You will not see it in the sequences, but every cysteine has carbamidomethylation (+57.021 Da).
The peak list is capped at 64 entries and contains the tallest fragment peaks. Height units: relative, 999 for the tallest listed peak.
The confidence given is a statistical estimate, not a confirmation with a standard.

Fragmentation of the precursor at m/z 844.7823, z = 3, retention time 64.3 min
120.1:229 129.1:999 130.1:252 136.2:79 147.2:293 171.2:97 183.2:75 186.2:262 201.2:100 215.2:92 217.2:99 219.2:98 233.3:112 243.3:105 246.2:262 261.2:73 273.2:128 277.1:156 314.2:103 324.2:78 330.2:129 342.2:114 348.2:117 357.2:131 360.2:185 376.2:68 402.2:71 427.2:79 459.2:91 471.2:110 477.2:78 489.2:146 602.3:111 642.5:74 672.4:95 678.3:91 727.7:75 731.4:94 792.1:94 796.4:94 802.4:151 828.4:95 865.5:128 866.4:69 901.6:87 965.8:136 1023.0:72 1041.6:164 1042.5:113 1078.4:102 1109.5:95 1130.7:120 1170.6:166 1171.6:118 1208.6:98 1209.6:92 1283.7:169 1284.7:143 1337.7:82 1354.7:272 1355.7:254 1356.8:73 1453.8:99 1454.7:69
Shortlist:
1) SGKSELEAFEVALENVRPTVEVK as its M+1 isotope | 0.60
2) SGKSELEAFEVALEN(+0.98)VRPTVEVK | 0.20
Deamidation and a 13C precursor both add about 1 Da.
Observed mass: 2531.325 Da (M+1 peak)
Fragment assignments, assuming the first:
120.1 229 immonium F
129.1 999 y1-H2O+
130.1 252 none
136.2 79 none
147.2 293 y1+
171.2 97 none
183.2 75 none
186.2 262 none
201.2 100 none
215.2 92 none
217.2 99 none
219.2 98 none
233.3 112 none
243.3 105 none
246.2 262 y2+
261.2 73 none
273.2 128 b3+
277.1 156 none
314.2 103 none
324.2 78 none
330.2 129 none
342.2 114 b4-H2O+
348.2 117 none
357.2 131 y3-H2O+
360.2 185 b4+
376.2 68 none
402.2 71 none
427.2 79 none
459.2 91 none
471.2 110 b5-H2O+
477.2 78 none
489.2 146 b5+
602.3 111 b6+
642.5 74 y11++
672.4 95 y6+
678.3 91 y12++
727.7 75 y13++
731.4 94 b7+
792.1 94 y14++
796.4 94 none
802.4 151 b8+
828.4 95 y7+
865.5 128 y15++
866.4 69 none
901.6 87 none
965.8 136 y17++
1023.0 72 none
1041.6 164 y9+
1042.5 113 y9+ isotope
1078.4 102 b10+
1109.5 95 none
1130.7 120 none
1170.6 166 y10+
1171.6 118 y10+ isotope
1208.6 98 none
1209.6 92 none
1283.7 169 y11+
1284.7 143 y11+ isotope
1337.7 82 y12-NH3+
1354.7 272 y12+
1355.7 254 y12+ isotope
1356.8 73 none
1453.8 99 y13+
1454.7 69 y13+ isotope

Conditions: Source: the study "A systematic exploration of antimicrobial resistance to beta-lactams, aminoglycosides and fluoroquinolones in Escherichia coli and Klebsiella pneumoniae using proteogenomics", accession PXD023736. Source species: Escherichia coli. Clinical Escherichia coli and Klebsiella pneumoniae isolates were profiled by whole genome sequencing, broth microdilution susceptibility testing and shotgun proteomics to see which antimicrobial resistance proteins can be detected by LC-MS/MS and explain resistance to beta-lactams, aminoglycosides and fluoroquinolones. Protein abundances, including porins, were compared between resistant and susceptible isolates. Conditions of this sample: material: cell pellet; medium: Mueller-Hinton II broth; time: overnight culture. Proteins were subjected to digestion with trypsin. Setup: Orbitrap Fusion Lumos, HCD. Fragments were measured at unit resolution, so match them within 0.5 m/z.